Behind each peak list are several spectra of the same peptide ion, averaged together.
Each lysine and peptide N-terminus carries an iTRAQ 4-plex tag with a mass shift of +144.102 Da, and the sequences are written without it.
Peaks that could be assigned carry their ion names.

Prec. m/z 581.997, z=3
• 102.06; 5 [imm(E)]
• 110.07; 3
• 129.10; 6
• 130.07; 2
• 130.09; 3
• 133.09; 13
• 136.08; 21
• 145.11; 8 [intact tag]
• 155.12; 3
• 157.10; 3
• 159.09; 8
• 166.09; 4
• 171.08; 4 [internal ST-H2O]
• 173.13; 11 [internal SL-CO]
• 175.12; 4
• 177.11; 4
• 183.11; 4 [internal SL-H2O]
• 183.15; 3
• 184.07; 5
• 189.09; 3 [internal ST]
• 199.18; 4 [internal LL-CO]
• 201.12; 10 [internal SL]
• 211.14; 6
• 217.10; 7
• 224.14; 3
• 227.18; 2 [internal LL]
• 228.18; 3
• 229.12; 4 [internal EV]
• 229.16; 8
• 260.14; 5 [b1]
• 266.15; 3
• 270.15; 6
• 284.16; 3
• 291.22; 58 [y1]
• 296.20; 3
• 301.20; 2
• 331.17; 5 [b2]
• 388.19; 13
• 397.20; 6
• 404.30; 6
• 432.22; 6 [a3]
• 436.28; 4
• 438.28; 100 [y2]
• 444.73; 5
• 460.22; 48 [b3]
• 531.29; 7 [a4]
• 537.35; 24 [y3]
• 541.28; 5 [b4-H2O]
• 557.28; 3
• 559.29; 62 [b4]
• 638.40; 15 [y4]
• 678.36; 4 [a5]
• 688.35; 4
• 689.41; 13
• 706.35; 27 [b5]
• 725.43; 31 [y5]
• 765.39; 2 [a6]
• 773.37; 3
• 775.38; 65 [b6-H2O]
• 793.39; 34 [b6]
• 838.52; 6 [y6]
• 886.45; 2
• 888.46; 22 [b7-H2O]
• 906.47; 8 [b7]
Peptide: DAEVFSLLSTVFK
Confidence: 99%
Modified residues: only the fixed ones | Monoisotopic mass: 1742.9698 Da | Share of listed intensity explained: 76%

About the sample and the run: The sample was prepared from Plasmodium falciparum. Peptides were fragmented with HCD.